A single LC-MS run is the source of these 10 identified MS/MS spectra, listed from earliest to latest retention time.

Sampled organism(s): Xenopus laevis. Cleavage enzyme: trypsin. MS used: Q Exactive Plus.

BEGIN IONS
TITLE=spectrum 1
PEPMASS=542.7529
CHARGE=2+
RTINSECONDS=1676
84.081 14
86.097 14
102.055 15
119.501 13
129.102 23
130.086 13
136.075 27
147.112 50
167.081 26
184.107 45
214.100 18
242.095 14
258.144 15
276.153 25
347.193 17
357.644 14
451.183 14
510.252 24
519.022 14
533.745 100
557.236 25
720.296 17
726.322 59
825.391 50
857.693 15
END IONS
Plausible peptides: {"QMVSEYAEK": 0.99}
Formula: C46H73N11O17S; Bonds covered: 6 of 8
Matched peaks: {"y_1": 147.112, "y_2": 276.153, "y_3": 347.193, "y_4": 510.252, "y_6": 726.322, "y_7": 825.391, "y_1-H2O": 129.102, "y_1-NH3": 130.086, "y_2-H2O": 258.144, "b_2-H2O": 242.095, "b_5-H2O": 557.236, "b_6-H2O": 720.296, "p-H2O 2+": 533.745, "imm K-NH3": 84.081, "imm E": 102.055, "imm Y": 136.075}

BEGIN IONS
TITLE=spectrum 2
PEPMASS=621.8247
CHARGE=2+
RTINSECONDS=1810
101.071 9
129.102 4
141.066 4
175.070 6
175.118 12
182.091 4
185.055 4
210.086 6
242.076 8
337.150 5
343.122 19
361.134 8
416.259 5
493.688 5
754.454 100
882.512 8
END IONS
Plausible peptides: {"DSGTQPQLQIR": 0.90}
Formula: C51H87N17O19; Bonds covered: 4 of 10
Matched peaks: {"y_1": 175.118, "y_3": 416.259, "y_6": 754.454, "y_7": 882.512, "b_4": 361.134, "b_2-H2O": 185.055, "b_3-H2O": 242.076, "b_4-H2O": 343.122, "a_2": 175.070, "imm Q": 101.071}

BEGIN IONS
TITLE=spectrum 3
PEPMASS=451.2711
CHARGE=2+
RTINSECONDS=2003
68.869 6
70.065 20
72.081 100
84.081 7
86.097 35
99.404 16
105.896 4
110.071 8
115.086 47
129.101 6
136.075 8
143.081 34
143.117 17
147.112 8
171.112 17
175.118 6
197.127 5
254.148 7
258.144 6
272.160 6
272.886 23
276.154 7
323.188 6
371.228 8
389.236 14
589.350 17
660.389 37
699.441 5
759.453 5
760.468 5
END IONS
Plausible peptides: {"AAVATVLEK": 0.99}
Formula: C40H72N10O13; Bonds covered: 6 of 8; Source protein: Ubiquitin carboxyl-terminal hydrolase 24 (XELAEV_18023036mg, A0A974D4C1); Residues: 2196-2204
Matched peaks: {"y_1": 147.112, "y_2": 276.154, "y_3": 389.236, "y_5": 589.350, "y_6": 660.389, "y_7": 759.453, "b_2": 143.081, "y_1-H2O": 129.101, "y_2-H2O": 258.144, "y_3-H2O": 371.228, "a_2": 115.086, "int(AV-CO)": 143.117, "int(AV)": 171.112, "int(VAT-H2O)": 254.148, "int(VAT)": 272.160, "imm V": 72.081, "imm K-NH3": 84.081, "imm L/I": 86.097}

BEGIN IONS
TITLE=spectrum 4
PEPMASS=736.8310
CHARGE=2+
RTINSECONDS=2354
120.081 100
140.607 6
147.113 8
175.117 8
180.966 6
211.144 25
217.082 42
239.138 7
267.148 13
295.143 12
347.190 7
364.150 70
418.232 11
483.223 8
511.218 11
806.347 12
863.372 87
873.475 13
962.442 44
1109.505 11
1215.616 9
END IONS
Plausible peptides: {"TDFFVGGESDAAEK": 0.99}
Formula: C64H93N15O25; Bonds covered: 8 of 13
Matched peaks: {"y_1": 147.113, "y_3": 347.190, "y_4": 418.232, "y_8": 806.347, "y_9": 863.372, "y_10": 962.442, "y_11": 1109.505, "b_2": 217.082, "b_3": 364.150, "b_4": 511.218, "a_4": 483.223, "int(FF-CO)": 267.148, "int(FF)": 295.143, "imm F": 120.081}

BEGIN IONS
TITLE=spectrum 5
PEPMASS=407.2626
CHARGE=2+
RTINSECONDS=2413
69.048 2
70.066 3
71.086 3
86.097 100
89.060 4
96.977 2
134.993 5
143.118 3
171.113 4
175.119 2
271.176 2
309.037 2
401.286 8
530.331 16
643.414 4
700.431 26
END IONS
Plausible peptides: {"IGIEIIR": 0.99}
Formula: C37H68N10O10; Bonds covered: 5 of 6
Matched peaks: {"y_1": 175.119, "y_3": 401.286, "y_4": 530.331, "y_5": 643.414, "y_6": 700.431, "b_2": 171.113, "y_2-NH3": 271.176, "a_2": 143.118, "imm L/I": 86.097}

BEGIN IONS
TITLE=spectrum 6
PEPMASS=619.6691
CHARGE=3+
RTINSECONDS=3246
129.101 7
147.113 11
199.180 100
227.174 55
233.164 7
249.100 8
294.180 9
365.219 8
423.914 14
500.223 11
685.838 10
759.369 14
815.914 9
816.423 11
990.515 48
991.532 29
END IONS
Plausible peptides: {"LLIFDQHPDGVASVAFK": 0.90}
Formula: C87H133N21O24; Bonds covered: 7 of 16
Matched peaks: {"y_1": 147.113, "y_2": 294.180, "y_3": 365.219, "y_10": 990.515, "y_13 2+": 685.838, "y_14 2+": 759.369, "y_15 2+": 815.914, "b_2": 227.174, "y_1-H2O": 129.101, "a_2": 199.180, "y_15 2+ isotope": 816.423}

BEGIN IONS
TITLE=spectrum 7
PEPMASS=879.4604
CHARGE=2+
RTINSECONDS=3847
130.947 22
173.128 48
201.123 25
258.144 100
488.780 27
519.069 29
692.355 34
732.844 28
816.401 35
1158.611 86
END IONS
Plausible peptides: {"SIGIDNPAAQVLVDMSK": 0.90}
Formula: C75H128N20O26S; Bonds covered: 4 of 16; Source protein: T-complex protein 1 subunit beta (cct2.S, Q8AVB7); Residues: 73-89
Matched peaks: {"y_6": 692.355, "y_11": 1158.611, "b_2": 201.123, "b_3": 258.144, "a_2": 173.128}

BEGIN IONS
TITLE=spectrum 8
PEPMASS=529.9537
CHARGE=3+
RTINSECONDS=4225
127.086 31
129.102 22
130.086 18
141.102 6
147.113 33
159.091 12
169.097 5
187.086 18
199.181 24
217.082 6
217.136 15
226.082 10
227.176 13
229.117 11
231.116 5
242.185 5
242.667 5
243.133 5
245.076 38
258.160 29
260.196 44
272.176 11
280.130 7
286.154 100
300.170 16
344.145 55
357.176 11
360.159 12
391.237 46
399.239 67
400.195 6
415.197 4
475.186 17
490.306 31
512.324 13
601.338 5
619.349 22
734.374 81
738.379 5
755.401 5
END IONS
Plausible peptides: {"VWLIENVDEVMLK": 0.99}
Formula: C73H118N16O21S; Bonds covered: 10 of 12
Matched peaks: {"y_1": 147.113, "y_2": 260.196, "y_3": 391.237, "y_4": 490.306, "y_5": 619.349, "y_6": 734.374, "b_2": 286.154, "b_3": 399.239, "b_4": 512.324, "b_6": 755.401, "y_1-H2O": 129.102, "y_1-NH3": 130.086, "y_2-H2O": 242.185, "y_5-H2O": 601.338, "b_6-NH3": 738.379, "a_2": 258.160, "int(LI-CO)": 199.181, "int(DE-CO)": 217.082, "int(LI)": 227.176, "int(EV)": 229.117, "int(VM)": 231.116, "int(IE)": 243.133, "int(DE)": 245.076, "int(WL-CO)": 272.176, "int(WL)": 300.170, "int(VDE)": 344.145, "int(IEN)": 357.176, "int(EVM)": 360.159, "int(DEVM)": 475.186, "imm W": 159.091}

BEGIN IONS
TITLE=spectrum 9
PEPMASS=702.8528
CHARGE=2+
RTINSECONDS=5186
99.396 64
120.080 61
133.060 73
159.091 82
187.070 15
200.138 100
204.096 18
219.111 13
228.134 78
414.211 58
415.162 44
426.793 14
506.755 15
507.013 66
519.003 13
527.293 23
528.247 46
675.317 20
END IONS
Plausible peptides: {"NIWIPMGEIFAN": 0.90}
Formula: C66H97N15O17S; Bonds covered: 5 of 11
Matched peaks: {"y_1": 133.060, "y_2": 204.096, "b_2": 228.134, "b_3": 414.211, "b_4": 527.293, "y_2-NH3": 187.070, "a_2": 200.138, "int(FA)": 219.111, "int(PMGE)": 415.162, "int(PMGEI)": 528.247, "int(PMGEIF)": 675.317, "imm F": 120.080, "imm W": 159.091}

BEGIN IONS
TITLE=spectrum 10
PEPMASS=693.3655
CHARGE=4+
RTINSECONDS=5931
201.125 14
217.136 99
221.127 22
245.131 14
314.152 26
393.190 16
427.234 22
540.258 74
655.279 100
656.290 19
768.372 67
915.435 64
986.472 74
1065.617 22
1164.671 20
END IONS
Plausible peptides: {"IMSIVDPNRLGLVTFQAFIDFMSR": 0.90}
Formula: C126H200N32O34S2; Bonds covered: 7 of 23
Matched peaks: {"y_3": 393.190, "y_4": 540.258, "y_5": 655.279, "y_6": 768.372, "y_7": 915.435, "y_8": 986.472, "b_2": 245.131, "b_3-H2O": 314.152, "b_4-H2O": 427.234, "a_2": 217.136}